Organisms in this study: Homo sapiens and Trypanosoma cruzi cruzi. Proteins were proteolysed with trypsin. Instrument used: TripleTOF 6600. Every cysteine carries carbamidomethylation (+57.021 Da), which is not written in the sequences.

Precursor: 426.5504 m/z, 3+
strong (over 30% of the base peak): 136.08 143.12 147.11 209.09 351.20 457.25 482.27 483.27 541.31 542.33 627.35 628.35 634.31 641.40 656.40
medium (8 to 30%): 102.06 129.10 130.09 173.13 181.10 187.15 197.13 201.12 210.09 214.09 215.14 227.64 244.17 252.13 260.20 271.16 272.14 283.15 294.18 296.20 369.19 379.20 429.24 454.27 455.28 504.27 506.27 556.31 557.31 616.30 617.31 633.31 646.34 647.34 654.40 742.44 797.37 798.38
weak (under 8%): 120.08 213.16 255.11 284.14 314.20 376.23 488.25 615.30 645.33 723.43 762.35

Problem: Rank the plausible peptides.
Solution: DRPIYEEDLK (secure)

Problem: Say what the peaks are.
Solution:
- y(1), 147.11
- y(2), 260.20
- y(4), 504.27
- y(5), 633.31
- b(2), 272.14
- b(3), 369.19
- b(4), 482.27
- y(1)-NH3, 130.09
- y(5)-H2O, 615.30
- b(2)-NH3, 255.11
- imm(E), 102.06
- imm(Y), 136.08